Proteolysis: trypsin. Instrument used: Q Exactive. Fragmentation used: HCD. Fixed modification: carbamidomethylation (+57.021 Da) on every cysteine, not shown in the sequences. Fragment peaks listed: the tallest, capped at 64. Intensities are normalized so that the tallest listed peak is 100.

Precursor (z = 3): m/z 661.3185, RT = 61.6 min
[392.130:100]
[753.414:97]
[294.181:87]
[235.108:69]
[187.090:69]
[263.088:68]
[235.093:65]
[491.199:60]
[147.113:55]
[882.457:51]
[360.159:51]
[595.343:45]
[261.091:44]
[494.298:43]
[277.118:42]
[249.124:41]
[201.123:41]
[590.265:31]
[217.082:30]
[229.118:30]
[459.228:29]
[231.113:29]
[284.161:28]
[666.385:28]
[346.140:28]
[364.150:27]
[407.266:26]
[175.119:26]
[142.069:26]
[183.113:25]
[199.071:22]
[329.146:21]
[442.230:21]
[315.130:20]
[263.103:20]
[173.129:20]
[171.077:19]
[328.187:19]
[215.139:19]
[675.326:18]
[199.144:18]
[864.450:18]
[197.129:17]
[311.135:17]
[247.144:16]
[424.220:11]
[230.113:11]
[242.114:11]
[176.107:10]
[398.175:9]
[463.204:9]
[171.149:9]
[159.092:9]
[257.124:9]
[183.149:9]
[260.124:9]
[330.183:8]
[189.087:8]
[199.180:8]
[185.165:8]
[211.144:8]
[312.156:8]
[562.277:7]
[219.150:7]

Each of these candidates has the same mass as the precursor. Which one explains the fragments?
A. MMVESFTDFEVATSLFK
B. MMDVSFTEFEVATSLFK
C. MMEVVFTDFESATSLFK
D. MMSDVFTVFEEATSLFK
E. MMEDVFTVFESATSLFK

C, namely MMEVVFTDFESATSLFK. The counts of b and y ions that match are 8 for A, 7 for B, 12 for C, 7 for D and 10 for E.

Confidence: 99%
Peaks accounted for: 147.113 [y(1)]; 294.181 [y(2)]; 407.266 [y(3)]; 494.298 [y(4)]; 595.343 [y(5)]; 666.385 [y(6)]; 753.414 [y(7)]; 882.457 [y(8)]; 263.088 [b(2)]; 392.130 [b(3)]; 491.199 [b(4)]; 590.265 [b(5)]; 864.450 [y(8)-H2O]; 235.093 [a(2)]; 463.204 [a(4)]; 562.277 [a(5)]; 171.077 [internal TS-H2O]; 171.149 [internal VV-CO]; 173.129 [internal SL-CO]; 183.113 [internal SL-H2O]; 189.087 [internal TS]; 199.071 [internal TD-H2O]; 199.144 [internal VV]; 201.123 [internal SL]; 217.082 [internal TD]; 219.150 [internal VF-CO]; 229.118 [internal EV]; 231.113 [internal FT-H2O]; 235.108 [internal DF-CO]; 242.114 [internal SAT-H2O]; 247.144 [internal VF]; 249.124 [internal FT]; 260.124 [internal SAT]; 261.091 [internal ME]; 263.103 [internal DF]; 277.118 [internal FE]; 328.187 [internal EVV]; 346.140 [internal FTD-H2O]; 360.159 [internal MEV]; 364.150 [internal FTD]; 459.228 [internal MEVV]